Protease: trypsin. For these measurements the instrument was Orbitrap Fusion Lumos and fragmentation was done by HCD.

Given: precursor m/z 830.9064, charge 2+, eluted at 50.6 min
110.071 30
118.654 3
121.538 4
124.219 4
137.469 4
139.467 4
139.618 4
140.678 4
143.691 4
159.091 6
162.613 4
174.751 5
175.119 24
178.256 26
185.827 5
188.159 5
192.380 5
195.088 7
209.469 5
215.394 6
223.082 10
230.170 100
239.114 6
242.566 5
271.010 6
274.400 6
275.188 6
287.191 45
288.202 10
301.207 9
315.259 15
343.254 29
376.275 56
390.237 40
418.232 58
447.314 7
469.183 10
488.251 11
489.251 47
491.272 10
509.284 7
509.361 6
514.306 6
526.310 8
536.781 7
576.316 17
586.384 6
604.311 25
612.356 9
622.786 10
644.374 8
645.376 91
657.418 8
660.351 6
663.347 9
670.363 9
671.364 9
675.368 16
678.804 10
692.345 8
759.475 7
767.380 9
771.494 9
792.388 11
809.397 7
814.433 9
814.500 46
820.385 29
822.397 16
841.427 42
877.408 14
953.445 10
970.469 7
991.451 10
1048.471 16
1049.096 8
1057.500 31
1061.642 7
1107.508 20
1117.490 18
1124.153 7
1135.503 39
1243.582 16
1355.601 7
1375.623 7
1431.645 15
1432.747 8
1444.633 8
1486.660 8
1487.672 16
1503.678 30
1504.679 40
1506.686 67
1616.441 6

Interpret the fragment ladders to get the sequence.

Given a precursor m/z of 830.9064 and a charge of 2+, the neutral mass equals 1659.798 Da.

y series (read from the C-terminus; start 19.018, water plus a proton):
y1 175.119: +156.101 = R
y2 288.202: +113.083 = L/I
y4 526.310: +238.108 = a gap, perhaps H + T
y6 670.363: +144.053 = a gap, perhaps G + S
y8 841.427: +171.064 = a gap, perhaps G + N
y9 970.469: +129.042 = E
y10 1057.500: +87.031 = S
y11 1243.582: +186.082 = W
From the last y ion to the whole peptide (MH+): 417.22 = a gap, perhaps G + M, or S + T, after taking off the terminal +229.16

b ions in order from the N-terminus, measured from a proton (1.007):
b1 287.191: +286.184 = G with the terminal +229.16
b2 418.232: +131.041 = M
b3 604.311: +186.079 = W
b5 820.385: +216.074 = a gap, perhaps D + T, or E + S
b6 877.408: +57.023 = G
b7 991.451: +114.043 = N
b8 1048.471: +57.020 = G
b9 1135.503: +87.032 = S

Result: (+229.16)-GMWSEGNGS<gap 238.108>LR, incomplete where a mass is shown. I and L are not distinguished.

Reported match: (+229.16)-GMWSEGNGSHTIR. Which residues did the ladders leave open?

HT weighs 238.107, for the gap of 238.108.
Its calculated mass is 1659.799 Da, and the precursor gives 1659.798.

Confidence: very strong
Annotation: 110.07 is immonium H, 159.09 is immonium W, 175.12 is y_1, 230.17 is cleaved tag, 287.19 is b_1, 288.20 is y_2, 390.24 is a_2, 418.23 is b_2, 509.28 is y_4-NH3, 526.31 is y_4, 576.32 is a_3, 604.31 is b_3, 670.36 is y_6, 767.38 is y_7-NH3, 792.39 is a_5, 820.39 is b_5, 822.40 is prec-NH3 2+, 841.43 is y_8, 877.41 is b_6, 953.45 is y_9-NH3, 970.47 is y_9, 991.45 is b_7, 1048.47 is b_8, 1057.50 is y_10, 1107.51 is a_9, 1117.49 is b_9-H2O, 1135.50 is b_9, 1243.58 is y_11, 1355.60 is b_11-H2O